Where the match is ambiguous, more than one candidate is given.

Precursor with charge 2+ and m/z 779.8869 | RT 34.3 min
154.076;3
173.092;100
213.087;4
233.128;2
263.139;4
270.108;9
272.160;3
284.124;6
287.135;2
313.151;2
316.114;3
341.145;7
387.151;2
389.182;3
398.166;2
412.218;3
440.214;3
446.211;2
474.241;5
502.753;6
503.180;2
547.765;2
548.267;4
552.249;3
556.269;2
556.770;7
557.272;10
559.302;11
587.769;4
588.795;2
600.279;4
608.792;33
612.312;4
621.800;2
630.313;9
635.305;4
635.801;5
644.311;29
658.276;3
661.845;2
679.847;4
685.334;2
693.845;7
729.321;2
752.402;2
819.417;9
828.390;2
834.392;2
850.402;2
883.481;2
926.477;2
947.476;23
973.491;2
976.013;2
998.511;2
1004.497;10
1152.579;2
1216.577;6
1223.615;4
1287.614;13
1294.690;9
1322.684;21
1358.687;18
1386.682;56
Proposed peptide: IARM(+15.99)APYQGPDAVPG
Conf.: very high, 99%
Other contenders: none
Molecular formula: C68H107N19O21S
Mass error: -1.1 ppm
Backbone bonds with an ion: 7 of 14
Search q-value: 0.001
Protein: Alpha-actinin-4 (ACTN4, O43707)
Protein positions: 880-894
Protein's organism: Homo sapiens
Observed mass: 1557.759 Da
Stretches of unproven order: I1-A5, P6-Y7, P10-D11, P14-G15
Ion assignments: 173.092 = y2; 272.160 = y3; 559.302 = b5; 819.417 = b7; 947.476 = b8; 474.241 = b8^2; 1004.497 = b9; 502.753 = b9^2; 1216.577 = b11; 608.792 = b11^2; 1287.614 = b12; 644.311 = b12^2; 1386.682 = b13; 693.845 = b13^2; 440.214 = y5-H2O; 883.481 = b8-CH4SO; 1152.579 = b11-CH4SO; 600.279 = b11-NH3^2; 1223.615 = b12-CH4SO; 635.305 = b12-H2O^2; 635.801 = b12-NH3^2; 1322.684 = b13-CH4SO; 685.334 = b13-NH3^2; 1358.687 = a13; 213.087 = internal-PD; 270.108 = internal-GPD; 284.124 = internal-PDA; 341.145 = internal-GPDA; 389.182 = internal-PYQ; 398.166 = internal-QGPD

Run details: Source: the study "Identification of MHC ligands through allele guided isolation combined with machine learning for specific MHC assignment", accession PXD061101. The analysed material came from Homo sapiens. W6/32 immunoprecipitation of MHC class I from CHAPS lysates, TFA elution, split onto C18 Sep-Pak with 5/20/35/50% ACN or sequential elution, C18 desalting; nanoLC (EASY-nLC 1200, C18-AQ, 44 min) on Orbitrap Exploris 480 / Q Exactive, DDA. Digestion enzyme: none used. The peptide ions were fragmented by HCD.